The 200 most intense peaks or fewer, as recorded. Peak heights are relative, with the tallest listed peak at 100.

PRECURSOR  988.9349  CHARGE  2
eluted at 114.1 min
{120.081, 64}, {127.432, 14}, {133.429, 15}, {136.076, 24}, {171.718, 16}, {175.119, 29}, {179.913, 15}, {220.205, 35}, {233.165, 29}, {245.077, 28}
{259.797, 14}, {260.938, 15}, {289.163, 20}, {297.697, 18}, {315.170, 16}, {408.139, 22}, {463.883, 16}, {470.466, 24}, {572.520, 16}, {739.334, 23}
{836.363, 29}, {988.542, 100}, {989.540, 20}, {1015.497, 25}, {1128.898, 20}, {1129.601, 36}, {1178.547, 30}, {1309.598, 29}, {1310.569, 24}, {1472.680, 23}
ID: FIDEYMYYLQEYSGR - highly likely
Modifications: none; Calculated mass: 1975.8662 Da; Matched intensity: 41%; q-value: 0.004; Neutral mass: 1975.855 Da
Peak identities:
- 120.081: Imm-F
- 136.076: Imm-Y
- 175.119: y1
- 233.165: a2
- 245.077: DE internal
- 408.139: DEY internal
- 739.334: y6
- 1015.497: y8
- 1178.547: y9
- 1309.598: y10
- 1472.680: y11

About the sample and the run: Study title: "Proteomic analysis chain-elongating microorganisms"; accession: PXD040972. Sample details: organism: Clostridium kluyveri-dominated enrichment culture; material: cell pellet; medium: mineral medium. Proteins were cut into peptides with trypsin. Peptides were fragmented with HCD and the spectra were recorded on Q Exactive.